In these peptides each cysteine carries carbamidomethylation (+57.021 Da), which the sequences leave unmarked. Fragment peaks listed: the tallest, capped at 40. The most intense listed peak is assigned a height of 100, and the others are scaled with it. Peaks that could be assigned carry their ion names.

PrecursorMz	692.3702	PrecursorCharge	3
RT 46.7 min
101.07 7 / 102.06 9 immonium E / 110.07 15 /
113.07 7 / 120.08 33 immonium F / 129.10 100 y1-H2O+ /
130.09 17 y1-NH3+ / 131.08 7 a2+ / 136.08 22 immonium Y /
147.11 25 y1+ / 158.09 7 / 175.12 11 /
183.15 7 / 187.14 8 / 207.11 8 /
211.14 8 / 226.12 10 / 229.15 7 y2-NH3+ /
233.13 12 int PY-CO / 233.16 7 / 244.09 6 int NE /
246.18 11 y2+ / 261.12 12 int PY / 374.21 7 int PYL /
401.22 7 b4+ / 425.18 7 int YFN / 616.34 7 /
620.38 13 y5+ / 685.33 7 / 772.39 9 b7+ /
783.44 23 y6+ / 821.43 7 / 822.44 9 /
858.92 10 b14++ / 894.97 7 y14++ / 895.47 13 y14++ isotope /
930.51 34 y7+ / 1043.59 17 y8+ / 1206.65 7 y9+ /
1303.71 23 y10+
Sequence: GTKNENKPYLFYFNIVK
Est. probability: 0.99
PTMs: none; Formula: C99H147N23O26; Calculated mass: 2074.0888 Da; Error: +0.0 ppm; Backbone bonds with an ion: 11 of 16; Protein match: Choline transporter-like protein 2 (SLC44A2, Q8IWA5); Protein's organism: Homo sapiens; Observed mass: 2074.089 Da; Stretches of unproven order: G1-K3, E5-K7, F13-N14

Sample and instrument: The sample material stems from Homo sapiens. Conditions of this sample: material: right atrium biopsy; clinical group: mitral valve regurgitation; fraction: 6. Proteins were digested with trypsin. The measurements used Q Exactive as the mass spectrometer and HCD for fragmentation.